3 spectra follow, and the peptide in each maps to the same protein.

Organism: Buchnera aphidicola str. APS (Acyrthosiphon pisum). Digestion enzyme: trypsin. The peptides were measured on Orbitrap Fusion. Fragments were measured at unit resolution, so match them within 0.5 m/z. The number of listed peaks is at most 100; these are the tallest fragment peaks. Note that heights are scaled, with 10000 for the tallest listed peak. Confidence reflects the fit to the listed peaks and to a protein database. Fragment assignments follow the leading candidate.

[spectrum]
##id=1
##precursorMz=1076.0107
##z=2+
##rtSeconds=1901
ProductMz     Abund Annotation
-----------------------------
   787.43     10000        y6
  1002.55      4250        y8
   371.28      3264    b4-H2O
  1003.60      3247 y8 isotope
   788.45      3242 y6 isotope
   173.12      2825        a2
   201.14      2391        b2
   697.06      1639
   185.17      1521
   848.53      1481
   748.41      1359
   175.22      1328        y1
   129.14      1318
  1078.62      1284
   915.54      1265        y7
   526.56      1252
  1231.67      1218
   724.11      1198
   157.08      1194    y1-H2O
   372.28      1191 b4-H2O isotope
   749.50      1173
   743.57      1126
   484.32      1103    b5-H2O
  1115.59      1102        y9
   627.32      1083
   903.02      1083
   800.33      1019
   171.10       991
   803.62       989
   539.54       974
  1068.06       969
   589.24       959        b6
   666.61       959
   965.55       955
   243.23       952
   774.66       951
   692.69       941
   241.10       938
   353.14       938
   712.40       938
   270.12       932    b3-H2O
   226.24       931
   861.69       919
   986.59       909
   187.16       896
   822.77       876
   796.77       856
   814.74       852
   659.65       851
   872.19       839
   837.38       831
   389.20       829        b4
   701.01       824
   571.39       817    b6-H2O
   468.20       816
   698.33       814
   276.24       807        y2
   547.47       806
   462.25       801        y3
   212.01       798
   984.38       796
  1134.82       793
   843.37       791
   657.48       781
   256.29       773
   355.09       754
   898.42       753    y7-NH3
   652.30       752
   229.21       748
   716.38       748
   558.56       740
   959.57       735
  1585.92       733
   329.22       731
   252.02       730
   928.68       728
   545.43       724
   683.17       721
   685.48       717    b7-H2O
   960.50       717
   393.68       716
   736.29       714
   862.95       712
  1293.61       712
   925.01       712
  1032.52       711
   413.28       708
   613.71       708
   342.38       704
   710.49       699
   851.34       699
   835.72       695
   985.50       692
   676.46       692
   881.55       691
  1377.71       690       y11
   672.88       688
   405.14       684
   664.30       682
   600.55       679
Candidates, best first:
#1 TVSTISNAM[+15.9949]DISQPNNWTR (prob. 0.99)

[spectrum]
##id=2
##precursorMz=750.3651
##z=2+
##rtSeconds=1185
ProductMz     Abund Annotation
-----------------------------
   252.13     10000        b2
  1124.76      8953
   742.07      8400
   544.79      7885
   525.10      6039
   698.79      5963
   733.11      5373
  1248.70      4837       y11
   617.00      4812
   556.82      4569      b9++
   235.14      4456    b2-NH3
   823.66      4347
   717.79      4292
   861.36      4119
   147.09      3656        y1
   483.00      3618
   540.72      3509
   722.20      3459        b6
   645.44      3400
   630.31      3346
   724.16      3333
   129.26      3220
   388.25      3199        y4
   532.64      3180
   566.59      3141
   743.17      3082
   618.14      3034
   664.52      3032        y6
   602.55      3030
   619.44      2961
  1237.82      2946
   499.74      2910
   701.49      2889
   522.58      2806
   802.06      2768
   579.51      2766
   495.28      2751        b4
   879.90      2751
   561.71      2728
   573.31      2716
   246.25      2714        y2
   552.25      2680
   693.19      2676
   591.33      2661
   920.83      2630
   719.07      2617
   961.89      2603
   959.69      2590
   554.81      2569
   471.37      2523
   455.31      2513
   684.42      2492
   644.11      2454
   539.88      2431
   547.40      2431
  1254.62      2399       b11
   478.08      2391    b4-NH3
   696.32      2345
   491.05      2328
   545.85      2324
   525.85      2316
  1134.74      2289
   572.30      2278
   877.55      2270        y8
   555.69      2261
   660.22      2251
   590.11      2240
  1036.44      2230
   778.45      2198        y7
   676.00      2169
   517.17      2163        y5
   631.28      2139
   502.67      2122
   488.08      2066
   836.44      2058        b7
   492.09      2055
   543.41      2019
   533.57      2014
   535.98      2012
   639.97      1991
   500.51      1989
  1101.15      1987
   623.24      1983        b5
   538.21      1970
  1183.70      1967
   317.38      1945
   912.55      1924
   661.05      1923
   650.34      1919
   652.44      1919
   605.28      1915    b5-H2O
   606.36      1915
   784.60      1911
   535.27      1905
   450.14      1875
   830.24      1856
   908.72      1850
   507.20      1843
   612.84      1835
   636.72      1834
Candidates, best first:
#1 NHNEQVNFEAAVK (prob. 0.99)

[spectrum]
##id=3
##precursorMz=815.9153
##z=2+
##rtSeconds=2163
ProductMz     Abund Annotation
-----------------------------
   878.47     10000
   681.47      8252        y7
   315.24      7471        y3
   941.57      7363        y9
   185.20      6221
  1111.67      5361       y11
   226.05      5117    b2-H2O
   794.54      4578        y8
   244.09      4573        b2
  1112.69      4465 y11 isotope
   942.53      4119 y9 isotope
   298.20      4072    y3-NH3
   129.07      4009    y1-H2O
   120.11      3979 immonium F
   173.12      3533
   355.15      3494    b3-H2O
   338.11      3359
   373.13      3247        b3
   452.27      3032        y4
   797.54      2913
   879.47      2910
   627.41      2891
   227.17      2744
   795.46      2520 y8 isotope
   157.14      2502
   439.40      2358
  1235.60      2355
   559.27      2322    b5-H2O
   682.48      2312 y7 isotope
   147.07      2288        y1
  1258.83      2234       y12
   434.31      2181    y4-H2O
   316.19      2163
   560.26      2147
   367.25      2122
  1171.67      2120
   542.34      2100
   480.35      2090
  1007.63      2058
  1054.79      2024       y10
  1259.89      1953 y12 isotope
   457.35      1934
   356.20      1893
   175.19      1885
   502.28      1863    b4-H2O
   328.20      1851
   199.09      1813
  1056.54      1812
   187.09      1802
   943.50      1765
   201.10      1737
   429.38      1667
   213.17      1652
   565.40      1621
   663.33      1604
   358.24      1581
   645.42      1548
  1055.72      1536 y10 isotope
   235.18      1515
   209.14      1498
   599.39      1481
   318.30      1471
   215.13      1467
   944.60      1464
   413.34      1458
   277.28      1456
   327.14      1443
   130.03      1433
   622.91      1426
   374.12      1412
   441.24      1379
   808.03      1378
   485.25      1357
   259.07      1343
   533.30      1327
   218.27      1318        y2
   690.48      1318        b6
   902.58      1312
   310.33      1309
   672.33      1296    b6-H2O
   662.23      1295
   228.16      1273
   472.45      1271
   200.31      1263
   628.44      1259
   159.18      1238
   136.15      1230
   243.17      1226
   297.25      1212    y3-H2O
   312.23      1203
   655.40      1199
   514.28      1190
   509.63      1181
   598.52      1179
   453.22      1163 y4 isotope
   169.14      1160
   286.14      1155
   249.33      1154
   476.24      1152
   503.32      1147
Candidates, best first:
#1 ENEFGLFLGTAHPAK (prob. 0.99)

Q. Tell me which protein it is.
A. Threonine synthase (thrC, P57289).

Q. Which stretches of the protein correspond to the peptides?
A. NHNEQVNFEAAVK (8-20), TVSTISNAMDISQPNNWTR (295-313), ENEFGLFLGTAHPAK (369-383).

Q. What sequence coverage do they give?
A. They cover 11% of the protein, 47 of its 429 residues.